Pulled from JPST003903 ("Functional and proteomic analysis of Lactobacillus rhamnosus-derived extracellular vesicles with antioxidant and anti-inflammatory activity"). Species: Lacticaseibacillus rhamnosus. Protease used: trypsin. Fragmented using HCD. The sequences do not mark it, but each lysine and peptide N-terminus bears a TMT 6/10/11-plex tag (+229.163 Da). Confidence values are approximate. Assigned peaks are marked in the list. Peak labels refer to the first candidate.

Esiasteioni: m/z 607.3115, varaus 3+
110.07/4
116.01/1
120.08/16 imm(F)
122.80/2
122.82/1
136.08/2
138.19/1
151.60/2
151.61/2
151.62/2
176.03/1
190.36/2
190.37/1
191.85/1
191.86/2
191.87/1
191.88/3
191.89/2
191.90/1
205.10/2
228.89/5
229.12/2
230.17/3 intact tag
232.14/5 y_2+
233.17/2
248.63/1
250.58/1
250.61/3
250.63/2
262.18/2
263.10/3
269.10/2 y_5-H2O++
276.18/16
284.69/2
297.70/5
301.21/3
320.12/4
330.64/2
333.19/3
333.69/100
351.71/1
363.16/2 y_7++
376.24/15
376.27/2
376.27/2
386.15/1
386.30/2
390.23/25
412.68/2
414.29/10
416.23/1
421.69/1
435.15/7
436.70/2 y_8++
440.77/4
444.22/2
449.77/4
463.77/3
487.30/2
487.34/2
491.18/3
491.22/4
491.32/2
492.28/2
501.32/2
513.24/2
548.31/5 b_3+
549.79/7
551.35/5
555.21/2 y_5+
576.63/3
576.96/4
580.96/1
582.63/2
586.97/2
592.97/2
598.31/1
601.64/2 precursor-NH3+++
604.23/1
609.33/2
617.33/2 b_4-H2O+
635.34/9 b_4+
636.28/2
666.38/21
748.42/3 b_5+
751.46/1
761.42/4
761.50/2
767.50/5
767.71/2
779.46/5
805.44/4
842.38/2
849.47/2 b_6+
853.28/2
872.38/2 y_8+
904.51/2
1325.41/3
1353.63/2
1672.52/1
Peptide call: GFNSLTVFAVSPDGR with an aluminium ion in place of three protons (+23.958 Da) (unlocalised) (prob. 0.40)
Neutral mass: 1818.913 Da